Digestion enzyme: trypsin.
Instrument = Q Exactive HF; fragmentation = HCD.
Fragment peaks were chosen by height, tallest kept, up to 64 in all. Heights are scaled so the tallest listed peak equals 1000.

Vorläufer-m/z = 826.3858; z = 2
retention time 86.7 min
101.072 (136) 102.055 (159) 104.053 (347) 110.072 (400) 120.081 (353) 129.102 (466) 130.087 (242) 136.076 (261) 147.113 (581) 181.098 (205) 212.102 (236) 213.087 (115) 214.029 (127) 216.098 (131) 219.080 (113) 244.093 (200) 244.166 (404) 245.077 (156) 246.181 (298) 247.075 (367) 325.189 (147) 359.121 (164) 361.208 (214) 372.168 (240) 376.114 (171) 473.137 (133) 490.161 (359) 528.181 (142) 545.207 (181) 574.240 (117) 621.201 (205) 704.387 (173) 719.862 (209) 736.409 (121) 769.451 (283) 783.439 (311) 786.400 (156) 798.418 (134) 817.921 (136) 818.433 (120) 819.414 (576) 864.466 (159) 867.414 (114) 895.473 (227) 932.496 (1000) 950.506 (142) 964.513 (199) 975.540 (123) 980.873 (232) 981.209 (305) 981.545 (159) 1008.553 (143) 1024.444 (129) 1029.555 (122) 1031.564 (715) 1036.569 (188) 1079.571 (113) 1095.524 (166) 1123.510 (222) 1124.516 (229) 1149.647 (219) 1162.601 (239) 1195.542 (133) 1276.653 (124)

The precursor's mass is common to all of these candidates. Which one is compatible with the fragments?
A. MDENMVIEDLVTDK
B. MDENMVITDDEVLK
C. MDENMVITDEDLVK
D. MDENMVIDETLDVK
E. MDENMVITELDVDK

D

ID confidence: firm
Ion assignments:
y1 +K: 147.113
y2 +V: 246.181
y3 +D: 361.208
y6 +ETL: 704.387
y7 +D: 819.414
y8 +I: 932.496
y9 +V: 1031.564
y10 +M: 1162.601
y11 +N: 1276.653
b2 +MD: 247.075
b3 +E: 376.114
b4 +N: 490.161
b5 +M: 621.201
y1-H2O: 129.102
y1-NH3: 130.087
b4-NH3: 473.137
a2: 219.080
int DEN: 359.121
E immonium: 102.055
M immonium: 104.053